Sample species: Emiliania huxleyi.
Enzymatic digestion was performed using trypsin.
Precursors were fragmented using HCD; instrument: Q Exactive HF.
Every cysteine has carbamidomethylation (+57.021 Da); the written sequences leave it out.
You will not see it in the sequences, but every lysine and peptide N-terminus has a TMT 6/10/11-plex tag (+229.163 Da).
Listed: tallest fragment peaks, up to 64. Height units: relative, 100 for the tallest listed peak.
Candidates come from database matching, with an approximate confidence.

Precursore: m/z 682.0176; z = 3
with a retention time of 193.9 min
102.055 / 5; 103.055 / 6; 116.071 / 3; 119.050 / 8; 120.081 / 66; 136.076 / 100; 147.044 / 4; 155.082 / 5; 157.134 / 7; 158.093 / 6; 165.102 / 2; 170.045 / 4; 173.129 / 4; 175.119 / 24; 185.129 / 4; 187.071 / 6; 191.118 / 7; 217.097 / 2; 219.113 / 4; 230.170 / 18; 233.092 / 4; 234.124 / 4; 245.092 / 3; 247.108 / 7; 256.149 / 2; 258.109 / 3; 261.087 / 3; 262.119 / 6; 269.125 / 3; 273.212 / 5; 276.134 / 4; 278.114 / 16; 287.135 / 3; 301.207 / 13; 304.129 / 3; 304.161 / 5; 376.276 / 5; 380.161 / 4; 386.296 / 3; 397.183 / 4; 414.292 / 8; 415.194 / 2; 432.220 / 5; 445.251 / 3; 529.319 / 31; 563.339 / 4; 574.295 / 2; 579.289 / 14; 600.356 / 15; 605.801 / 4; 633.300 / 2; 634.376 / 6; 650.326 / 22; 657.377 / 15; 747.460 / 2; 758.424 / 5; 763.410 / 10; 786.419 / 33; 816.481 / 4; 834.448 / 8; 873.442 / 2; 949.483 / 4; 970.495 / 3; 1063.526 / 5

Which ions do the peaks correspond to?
[(175.12, "y1"), (304.16, "y2"), (432.22, "y3"), (579.29, "y4"), (650.33, "y5"), (763.41, "y6"), (834.45, "y7"), (301.21, "b1"), (414.29, "b2"), (529.32, "b3"), (600.36, "b4"), (657.38, "b5"), (786.42, "b6"), (949.48, "b7"), (1063.53, "b8"), (158.09, "y1-17"), (287.14, "y2-17"), (415.19, "y3-17"), (633.30, "y5-17"), (273.21, "a1"), (386.30, "a2"), (758.42, "a6"), (157.13, "internal AI-28"), (185.13, "internal AI"), (187.07, "internal DA"), (191.12, "internal FA-28"), (219.11, "internal FA"), (234.12, "internal NF-28"), (258.11, "internal QE"), (262.12, "internal NF"), (276.13, "internal FQ"), (278.11, "internal YN"), (102.06, "immonium E"), (120.08, "immonium F"), (136.08, "immonium Y"), (230.17, "whole tag")]

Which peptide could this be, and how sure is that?
AIDAGEYNFAIAFQER (confident, 99%)

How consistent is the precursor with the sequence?
Error +2.2 ppm vs. calculated m/z 682.0161.